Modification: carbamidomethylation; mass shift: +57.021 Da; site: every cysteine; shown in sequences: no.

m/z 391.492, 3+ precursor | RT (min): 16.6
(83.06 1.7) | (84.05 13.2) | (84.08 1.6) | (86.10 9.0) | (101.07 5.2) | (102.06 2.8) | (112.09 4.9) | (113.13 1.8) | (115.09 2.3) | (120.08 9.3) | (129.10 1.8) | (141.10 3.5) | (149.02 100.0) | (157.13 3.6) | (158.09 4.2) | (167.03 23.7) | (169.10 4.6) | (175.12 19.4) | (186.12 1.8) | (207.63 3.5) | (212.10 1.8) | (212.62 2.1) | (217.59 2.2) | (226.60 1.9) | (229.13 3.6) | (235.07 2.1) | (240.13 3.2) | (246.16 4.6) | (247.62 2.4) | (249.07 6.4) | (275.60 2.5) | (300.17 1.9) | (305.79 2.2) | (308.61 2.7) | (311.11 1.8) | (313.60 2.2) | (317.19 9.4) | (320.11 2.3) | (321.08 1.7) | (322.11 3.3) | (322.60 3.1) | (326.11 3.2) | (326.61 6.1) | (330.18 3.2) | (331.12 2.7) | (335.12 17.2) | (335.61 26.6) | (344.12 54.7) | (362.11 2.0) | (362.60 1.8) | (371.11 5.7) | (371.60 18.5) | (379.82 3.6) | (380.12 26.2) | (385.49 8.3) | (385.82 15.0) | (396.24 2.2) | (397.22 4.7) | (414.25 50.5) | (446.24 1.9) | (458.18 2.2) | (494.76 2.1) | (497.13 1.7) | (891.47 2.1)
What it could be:
#1 QESNFDPAAR plus a calcium ion in place of two protons (+37.947 Da), site not determined (confidence 90%)
Peak labels: 84.05 immonium E-H2O, 101.07 a1, 102.06 immonium E, 112.09 immonium R-NH3, 120.08 immonium F, 158.09 y1-NH3, 175.12 y1, 207.63 y4++, 229.13 y2-NH3, 240.13 PAA internal, 246.16 y2, 275.60 y5-NH3++, 300.17 y3-NH3, 305.79 y8+++, 317.19 y3, 385.49 p-H2O+++, 385.82 p-NH3+++, 396.24 y4-H2O, 397.22 y4-NH3, 414.25 y4, 458.18 y8++

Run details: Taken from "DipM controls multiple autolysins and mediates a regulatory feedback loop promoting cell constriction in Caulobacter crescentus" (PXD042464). Sample: Caulobacter vibrioides. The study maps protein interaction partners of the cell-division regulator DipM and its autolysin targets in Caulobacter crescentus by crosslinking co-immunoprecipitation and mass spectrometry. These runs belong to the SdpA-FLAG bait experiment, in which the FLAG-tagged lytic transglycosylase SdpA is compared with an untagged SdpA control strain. Recorded for this sample: strain: NA1000 derivative; material: cells; extract: anti-FLAG co-immunoprecipitation after formaldehyde crosslinking. The proteins underwent trypsin digestion. Tandem mass spectra were obtained on Q Exactive Plus by means of HCD fragmentation.